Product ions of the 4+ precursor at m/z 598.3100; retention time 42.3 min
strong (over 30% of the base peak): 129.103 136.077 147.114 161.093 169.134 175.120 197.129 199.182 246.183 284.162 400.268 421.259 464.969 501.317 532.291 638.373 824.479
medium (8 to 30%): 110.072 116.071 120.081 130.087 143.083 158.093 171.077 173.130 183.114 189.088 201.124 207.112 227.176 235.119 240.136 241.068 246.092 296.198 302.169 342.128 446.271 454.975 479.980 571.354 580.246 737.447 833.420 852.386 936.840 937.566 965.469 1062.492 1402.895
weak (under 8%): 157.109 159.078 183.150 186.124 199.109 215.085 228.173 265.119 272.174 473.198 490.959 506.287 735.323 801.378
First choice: TSLIMNPHASTN[Deamidated]GQLSVHTPKR
Certainty: possible, 60%
Alternative assignments: TSLIMN[Deamidated]PHASTNGQLSVHTPKR, unlikely, 15%; TSLIMNPHASTNGQ[Deamidated]LSVHTPKR, unlikely, 10%; another sequence or form, unlikely, 15%
Protein match: Forkhead box protein P1 (FOXP1, Q9H334)
Location: 267-288
Taxon: Homo sapiens
Ions assigned under the best match: Imm-H at 110.072 | y1-H2O+ at 157.109 | y1-NH3+ at 158.093 | a2+ at 161.093 | b2-H2O+ at 171.077 | y1+ at 175.120 | b2+ at 189.088 | b3-H2O+ at 284.162 | b3+ at 302.169 | y3+ at 400.268 | y4+ at 501.317 | y5+ at 638.373 | y6+ at 737.447 | y7+ at 824.479 | y8+ at 937.566

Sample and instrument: The analysed material came from Homo sapiens. Cleavage enzyme: trypsin. Fragmentation used: HCD.